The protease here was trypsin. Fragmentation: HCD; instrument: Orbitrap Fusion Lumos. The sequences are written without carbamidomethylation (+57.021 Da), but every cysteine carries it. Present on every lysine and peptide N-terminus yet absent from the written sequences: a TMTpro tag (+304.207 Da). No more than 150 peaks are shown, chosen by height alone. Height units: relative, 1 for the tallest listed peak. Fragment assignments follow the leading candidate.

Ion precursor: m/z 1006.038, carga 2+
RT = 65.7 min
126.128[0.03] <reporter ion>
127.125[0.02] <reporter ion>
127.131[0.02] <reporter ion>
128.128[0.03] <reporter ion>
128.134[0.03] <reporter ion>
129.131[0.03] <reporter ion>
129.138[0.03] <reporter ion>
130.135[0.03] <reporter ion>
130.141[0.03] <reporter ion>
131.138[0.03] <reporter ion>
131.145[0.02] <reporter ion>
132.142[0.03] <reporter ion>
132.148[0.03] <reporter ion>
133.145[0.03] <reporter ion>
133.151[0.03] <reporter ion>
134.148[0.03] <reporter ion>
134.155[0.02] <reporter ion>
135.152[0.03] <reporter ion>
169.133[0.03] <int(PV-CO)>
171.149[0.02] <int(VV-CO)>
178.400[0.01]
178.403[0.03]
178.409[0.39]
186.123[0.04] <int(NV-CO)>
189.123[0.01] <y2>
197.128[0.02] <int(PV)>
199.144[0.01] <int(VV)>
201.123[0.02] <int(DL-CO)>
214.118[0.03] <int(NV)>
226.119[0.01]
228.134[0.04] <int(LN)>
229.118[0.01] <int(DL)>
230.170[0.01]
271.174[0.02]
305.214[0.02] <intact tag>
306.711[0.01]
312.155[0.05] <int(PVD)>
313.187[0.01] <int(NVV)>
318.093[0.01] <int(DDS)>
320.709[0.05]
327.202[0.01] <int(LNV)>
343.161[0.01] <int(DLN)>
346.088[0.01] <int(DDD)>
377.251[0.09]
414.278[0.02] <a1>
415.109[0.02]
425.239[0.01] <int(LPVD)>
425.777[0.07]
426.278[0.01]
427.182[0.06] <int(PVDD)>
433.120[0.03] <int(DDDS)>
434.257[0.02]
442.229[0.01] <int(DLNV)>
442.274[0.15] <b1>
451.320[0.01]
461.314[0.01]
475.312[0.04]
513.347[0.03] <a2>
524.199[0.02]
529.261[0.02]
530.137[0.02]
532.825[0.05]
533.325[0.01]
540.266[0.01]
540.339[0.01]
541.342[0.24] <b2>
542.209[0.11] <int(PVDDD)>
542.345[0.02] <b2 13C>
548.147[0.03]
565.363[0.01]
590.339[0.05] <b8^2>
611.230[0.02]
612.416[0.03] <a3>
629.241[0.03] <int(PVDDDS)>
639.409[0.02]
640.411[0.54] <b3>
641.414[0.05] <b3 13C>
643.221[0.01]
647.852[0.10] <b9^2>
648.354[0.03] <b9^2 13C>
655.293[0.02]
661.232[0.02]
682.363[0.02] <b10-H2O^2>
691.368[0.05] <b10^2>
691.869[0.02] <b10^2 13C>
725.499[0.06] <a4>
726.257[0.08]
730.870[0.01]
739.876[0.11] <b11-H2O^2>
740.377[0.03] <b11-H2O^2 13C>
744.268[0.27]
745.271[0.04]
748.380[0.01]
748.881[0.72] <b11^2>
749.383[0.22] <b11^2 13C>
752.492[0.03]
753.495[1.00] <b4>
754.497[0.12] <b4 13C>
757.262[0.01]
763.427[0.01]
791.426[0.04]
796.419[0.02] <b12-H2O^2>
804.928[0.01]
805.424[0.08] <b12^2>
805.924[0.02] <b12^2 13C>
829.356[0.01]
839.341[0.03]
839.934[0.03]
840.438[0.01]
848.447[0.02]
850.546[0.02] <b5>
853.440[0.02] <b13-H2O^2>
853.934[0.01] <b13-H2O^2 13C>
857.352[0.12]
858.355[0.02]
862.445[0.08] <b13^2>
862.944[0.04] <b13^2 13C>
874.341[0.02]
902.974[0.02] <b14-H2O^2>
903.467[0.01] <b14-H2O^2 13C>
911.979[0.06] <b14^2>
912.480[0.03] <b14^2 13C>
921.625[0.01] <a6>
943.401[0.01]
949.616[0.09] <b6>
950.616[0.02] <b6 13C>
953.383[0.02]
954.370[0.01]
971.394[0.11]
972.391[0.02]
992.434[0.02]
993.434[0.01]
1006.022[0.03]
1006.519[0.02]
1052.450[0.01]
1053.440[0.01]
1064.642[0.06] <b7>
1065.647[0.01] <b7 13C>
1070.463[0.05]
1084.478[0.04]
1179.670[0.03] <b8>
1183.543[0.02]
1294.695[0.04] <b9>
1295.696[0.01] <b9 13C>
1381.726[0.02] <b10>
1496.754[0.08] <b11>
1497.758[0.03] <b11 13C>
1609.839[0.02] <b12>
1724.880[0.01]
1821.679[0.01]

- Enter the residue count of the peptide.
  Residue count: 16.

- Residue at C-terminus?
  It is alanine (A).

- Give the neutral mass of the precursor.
  The m/z less the proton mass (1.00728), all multiplied by 2, is 2010.061 Da.

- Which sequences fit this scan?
  1. HVVLPVDDDSDLNVVA, 99%

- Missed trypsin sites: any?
  Zero.